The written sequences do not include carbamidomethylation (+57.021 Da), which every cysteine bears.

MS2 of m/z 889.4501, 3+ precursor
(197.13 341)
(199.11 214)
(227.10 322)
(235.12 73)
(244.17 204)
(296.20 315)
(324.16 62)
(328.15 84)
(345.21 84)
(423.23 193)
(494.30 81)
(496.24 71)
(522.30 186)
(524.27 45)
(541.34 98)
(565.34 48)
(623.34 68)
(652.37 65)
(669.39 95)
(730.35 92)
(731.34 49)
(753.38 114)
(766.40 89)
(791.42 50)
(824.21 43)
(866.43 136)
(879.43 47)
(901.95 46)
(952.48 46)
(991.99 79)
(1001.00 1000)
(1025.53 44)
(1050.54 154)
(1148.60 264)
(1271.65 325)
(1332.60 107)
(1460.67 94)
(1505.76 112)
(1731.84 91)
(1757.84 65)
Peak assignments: 197.13 (internal-PV) | 199.11 (internal-PT) | 227.10 (internal-PE) | 235.12 (internal-PH) | 244.17 (y2) | 296.20 (internal-PVV) | 324.16 (internal-PEP) | 345.21 (y3) | 423.23 (internal-PEPV) | 494.30 (internal-PVVPT) | 522.30 (internal-PEPVV) | 541.34 (y5) | 565.34 (internal-PVVPTA) | 652.37 (y6-17) | 669.39 (y6) | 753.38 (y14^2) | 866.43 (y16^2) | 901.95 (y17^2) | 991.99 (y19-18^2) | 1001.00 (y19^2) | 1050.54 (y20^2) | 1148.60 (y22^2) | 1271.65 (y12) | 1505.76 (y14) | 1731.84 (y16)
Peptide: (+43.01)-TPEPVVPTAPEPHPTTSTDQPVTPK
Confidence: almost certain, 99%
PTMs: carbamylation on the N-terminus
Molecular formula: C117H184N30O41
Monoisotopic mass: 2665.3235 Da
Mass error: +1.9 ppm
Order taken from the database: T1-E3, P4-V5, P7-T8, P10-E11, P12-H13, P14-D19, P21-V22, P24-K25

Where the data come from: Species of origin: Homo sapiens. Experimental condition: strain: U2OS; treatment: hydroxyurea; time: 24 h; extract: His10-SUMO-2 conjugate purification (denaturing). Enzymatic digestion was performed using trypsin. Spectra were acquired by HCD fragmentation.